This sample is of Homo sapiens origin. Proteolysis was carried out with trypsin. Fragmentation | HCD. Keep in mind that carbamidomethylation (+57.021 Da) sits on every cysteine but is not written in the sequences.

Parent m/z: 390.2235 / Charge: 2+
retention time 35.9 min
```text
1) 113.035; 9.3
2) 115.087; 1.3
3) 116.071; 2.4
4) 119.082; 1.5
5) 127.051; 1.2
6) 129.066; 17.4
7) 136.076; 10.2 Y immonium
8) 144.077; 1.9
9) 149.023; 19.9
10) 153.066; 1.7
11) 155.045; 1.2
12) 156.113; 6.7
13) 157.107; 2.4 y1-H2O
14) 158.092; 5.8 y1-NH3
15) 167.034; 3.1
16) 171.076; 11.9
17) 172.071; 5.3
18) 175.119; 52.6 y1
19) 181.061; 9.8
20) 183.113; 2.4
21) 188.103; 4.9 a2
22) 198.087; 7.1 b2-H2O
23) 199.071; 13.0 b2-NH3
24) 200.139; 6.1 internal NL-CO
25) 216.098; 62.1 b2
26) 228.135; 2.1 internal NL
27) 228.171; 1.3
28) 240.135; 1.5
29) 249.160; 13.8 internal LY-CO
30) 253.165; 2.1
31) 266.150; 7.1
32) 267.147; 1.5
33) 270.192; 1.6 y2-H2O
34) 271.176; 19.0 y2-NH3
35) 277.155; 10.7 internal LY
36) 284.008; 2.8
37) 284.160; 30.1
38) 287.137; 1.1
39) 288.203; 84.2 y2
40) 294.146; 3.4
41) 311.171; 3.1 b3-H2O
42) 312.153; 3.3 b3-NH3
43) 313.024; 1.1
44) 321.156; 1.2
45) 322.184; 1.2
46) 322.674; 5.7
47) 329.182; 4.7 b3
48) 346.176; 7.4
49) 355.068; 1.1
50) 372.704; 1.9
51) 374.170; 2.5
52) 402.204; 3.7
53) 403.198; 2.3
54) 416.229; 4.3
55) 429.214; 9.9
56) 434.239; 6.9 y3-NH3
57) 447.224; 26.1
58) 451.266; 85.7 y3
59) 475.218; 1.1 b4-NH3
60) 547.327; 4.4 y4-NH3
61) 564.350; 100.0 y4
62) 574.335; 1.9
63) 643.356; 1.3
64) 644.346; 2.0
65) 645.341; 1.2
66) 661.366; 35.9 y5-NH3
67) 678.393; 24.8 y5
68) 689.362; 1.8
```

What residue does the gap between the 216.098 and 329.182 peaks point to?
A residue mass of 113.084, that of leucine or isoleucine (L/I), matches the observed gap of 113.084.

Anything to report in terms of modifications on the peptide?
No.

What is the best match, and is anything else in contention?
  TNLYIR (95%)

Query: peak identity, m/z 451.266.
m/z: 451.266 | Ion: y3 | Description: the last 3 residues (YIR), charge 1+

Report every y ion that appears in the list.
y1, y2, y3, y4 and y5.